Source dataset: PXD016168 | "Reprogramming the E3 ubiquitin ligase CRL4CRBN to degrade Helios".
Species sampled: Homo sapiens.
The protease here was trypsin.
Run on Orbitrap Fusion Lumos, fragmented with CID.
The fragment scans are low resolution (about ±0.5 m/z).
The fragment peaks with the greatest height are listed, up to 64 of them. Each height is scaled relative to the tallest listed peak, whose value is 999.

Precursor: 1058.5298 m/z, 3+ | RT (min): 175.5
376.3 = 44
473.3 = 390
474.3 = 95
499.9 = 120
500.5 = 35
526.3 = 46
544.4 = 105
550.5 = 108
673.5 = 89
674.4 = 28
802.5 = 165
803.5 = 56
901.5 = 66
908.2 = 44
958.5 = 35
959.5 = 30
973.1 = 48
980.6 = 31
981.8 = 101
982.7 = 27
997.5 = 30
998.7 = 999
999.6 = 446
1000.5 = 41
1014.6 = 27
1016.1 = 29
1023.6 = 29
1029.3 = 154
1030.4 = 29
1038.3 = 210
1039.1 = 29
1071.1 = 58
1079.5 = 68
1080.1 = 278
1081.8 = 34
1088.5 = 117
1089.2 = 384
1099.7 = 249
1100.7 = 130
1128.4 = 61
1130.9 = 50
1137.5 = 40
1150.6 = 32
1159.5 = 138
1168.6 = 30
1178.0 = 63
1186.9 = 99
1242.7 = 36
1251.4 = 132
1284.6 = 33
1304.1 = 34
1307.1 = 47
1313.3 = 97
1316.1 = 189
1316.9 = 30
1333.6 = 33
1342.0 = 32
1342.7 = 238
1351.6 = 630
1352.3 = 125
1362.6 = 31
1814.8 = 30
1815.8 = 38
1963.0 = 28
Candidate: ATFMVGSYGPRPEEYEFLTPVEEAPK(tmt) (confident, 99%)
Modified residues: a TMT 6/10/11-plex tag on K26 | Chemical formula: C143[13C]4H218N31[15N]O44S | Calculated monoisotopic mass: 3172.5630 Da | Intensity explained: 68% | Bonds covered: 12 of 25 | From protein: Rho GDP-dissociation inhibitor 2 (ARHGDIB, P52566) | Taxon: Homo sapiens
Matched peaks:
y1 376.3
y2 473.3
y2 iso1 474.3
y7^2 499.9
y3 544.4
y8^2 or b5 550.5
y4 673.5
y4 iso1 674.4
y5 802.5
y5 iso1 803.5
y6 901.5
b16^2 908.2
y7-H2O 980.6
b17^2 981.8
y7 998.7
y7 iso1 999.6
b18^2 1038.3
y8-H2O 1081.8
b19^2 1088.5
y8 1099.7
y8 iso1 1100.7
y17^2 1130.9
y18^2 1159.5
b21^2 1186.9
b22^2 1251.4
b23^2 1316.1
b24^2 1351.6
b16 1814.8
b16 iso1 1815.8